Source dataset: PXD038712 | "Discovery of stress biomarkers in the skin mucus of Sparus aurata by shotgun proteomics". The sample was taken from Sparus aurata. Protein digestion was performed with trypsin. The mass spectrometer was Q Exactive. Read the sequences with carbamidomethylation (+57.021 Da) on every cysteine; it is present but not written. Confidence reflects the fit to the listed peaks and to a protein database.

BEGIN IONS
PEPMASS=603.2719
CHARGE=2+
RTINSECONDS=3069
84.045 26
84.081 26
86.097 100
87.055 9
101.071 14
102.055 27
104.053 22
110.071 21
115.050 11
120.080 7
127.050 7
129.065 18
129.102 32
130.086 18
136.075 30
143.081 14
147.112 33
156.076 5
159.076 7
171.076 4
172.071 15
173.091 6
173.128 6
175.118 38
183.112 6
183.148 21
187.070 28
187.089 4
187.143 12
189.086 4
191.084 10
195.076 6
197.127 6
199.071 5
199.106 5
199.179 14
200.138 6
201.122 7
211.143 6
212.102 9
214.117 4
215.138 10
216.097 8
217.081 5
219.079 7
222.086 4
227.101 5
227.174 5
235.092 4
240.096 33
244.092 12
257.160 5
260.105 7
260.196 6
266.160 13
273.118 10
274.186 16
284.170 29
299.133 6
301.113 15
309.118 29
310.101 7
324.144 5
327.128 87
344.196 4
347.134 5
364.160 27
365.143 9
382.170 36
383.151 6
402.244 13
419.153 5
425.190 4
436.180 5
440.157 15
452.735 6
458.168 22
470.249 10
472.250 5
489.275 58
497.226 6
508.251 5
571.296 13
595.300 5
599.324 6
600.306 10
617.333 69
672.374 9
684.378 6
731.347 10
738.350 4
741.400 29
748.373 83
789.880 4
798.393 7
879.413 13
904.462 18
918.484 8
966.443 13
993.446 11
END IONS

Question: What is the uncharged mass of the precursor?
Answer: The value is 1204.529 Da, the product of (m/z − 1.00728) and 2.

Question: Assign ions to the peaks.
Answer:
b3 327.128
y6 748.373
y5 617.333
y4 489.275
y1 175.118
b2 240.096
b3-H2O 309.118
a1 84.045
immonium M 104.053
b4 458.168
y2 274.186
b4-H2O 440.157
immonium Q 101.071
y8 966.443
y3 402.244
y7 879.413
y6-NH3 731.347
y5-NH3 600.306
a2 212.102
b3-NH3 310.101
y5-H2O 599.324
a3 299.133
y4-NH3 472.250
y2-NH3 257.160
int QSM 347.134
b2-H2O 222.086

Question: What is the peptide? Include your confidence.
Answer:
1. (-17.03)-QQSMMQSQVR - 0.99
Further peaks fit a co-eluting peptide: GGGEYGLTWHK/2 at m/z 602.79, with b2 115.050, y1 147.112, b3 172.071, y2 284.170, b4 301.113, y3 470.249, y4 571.296, y5 684.378, y6 741.400, y7 904.462